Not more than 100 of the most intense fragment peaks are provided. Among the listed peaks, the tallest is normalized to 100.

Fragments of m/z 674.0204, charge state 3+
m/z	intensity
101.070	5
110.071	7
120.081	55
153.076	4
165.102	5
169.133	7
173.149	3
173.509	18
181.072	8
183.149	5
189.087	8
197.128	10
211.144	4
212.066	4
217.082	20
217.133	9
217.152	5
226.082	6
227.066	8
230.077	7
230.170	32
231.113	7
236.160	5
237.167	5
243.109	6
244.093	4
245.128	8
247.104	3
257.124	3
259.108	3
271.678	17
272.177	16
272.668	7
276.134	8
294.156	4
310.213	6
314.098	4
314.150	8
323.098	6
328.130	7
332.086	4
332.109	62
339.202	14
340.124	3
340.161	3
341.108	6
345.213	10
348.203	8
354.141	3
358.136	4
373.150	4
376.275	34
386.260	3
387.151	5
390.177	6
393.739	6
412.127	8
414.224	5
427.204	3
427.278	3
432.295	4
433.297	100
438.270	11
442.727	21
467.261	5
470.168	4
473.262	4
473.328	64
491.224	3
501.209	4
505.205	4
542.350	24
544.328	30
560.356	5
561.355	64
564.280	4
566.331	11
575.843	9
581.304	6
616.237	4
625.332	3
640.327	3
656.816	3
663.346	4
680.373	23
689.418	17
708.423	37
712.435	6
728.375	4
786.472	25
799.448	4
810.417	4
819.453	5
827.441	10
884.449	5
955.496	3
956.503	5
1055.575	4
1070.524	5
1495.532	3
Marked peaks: 376.275 is y1+ +K(tmt), 433.297 is y2+ +G, 217.152 is y2++, 561.355 is y3+ +Q, 708.423 is y4+ +F, 197.128 is b2+ +VP, 310.213 is b3+ +L, 438.270 is b4+ +Q, 566.331 is b5+ +Q, 680.373 is b6+ +N, 827.441 is b7+ +F, 955.496 is b8+ +Q, 1070.524 is b9+ +D, 544.328 is y3-NH3+, 272.668 is y3-NH3++, 819.453 is y5-NH3+, 663.346 is b6-NH3+, 810.417 is b7-NH3+, 169.133 is a2+, 799.448 is a7+, 339.202 is internal PLQ, 358.136 is internal QDN, 390.177 is internal QNF, 467.261 is internal PLQQ, 505.205 is internal NFQD, 581.304 is internal PLQQN, 728.375 is internal PLQQNF, 101.070 is Q immonium, 120.081 is F immonium, 230.170 is whole tag
ID: VPLQQNFQDNQFQGK(tmt) (near certain, 99%)
Elemental formula: C87[13C]4H139N24[15N]O27
Calculated monoisotopic mass: 2019.0377 Da
Precursor mass error: +0.8 ppm
Explained intensity: 46%
Cleavages seen: 12 of 14
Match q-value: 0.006

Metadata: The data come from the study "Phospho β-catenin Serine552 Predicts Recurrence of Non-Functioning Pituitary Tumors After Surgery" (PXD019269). This one is from Homo sapiens. Enzyme used for proteolysis: trypsin. Acquisition details: instrument LTQ Orbitrap, fragmentation HCD.